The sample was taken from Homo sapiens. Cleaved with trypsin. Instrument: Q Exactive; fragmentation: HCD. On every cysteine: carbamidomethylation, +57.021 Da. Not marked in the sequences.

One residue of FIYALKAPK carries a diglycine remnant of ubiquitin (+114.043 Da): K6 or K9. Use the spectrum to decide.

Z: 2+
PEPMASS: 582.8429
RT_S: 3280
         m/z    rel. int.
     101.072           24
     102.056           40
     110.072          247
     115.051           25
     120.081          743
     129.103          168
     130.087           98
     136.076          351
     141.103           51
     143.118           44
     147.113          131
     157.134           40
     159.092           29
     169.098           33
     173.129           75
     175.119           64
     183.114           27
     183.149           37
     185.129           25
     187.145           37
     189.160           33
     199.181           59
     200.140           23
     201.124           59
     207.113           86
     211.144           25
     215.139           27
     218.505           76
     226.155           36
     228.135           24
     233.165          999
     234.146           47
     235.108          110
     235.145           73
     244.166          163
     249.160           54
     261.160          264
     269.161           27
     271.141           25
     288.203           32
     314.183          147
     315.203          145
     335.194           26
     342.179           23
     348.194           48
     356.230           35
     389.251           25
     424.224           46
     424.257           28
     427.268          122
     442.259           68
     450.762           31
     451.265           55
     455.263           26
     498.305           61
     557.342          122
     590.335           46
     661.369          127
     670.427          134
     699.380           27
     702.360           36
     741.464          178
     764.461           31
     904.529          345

FIYALK[GG]APK, with K6 as the site. The assignment to K6 agrees with y1 at 147.113, y2 at 244.166 and y3 at 315.203, while the assignment to K9 does not.

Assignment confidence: very high, 99%
Peak annotations:
  233.165 a2
  120.081 immonium F
  136.076 immonium Y
  904.529 y7
  261.160 b2
  741.464 y6
  129.103 y1-18
  244.166 y2
  314.183 internal-K[GG]A
  315.203 y3
  670.427 y5
  147.113 y1
  427.268 internal-ALK[GG]
  557.342 y4
  235.108 internal-YA
  130.087 y1-17
  207.113 internal-YA-28
  498.305 internal-ALK[GG]A
  141.103 internal-AP-28
  348.194 internal-IYA
  424.224 b3
  590.335 b5-18
  157.134 internal-AL-28
  226.155 y2-18
  356.230 internal-LK[GG]
  169.098 internal-AP
  185.129 internal-AL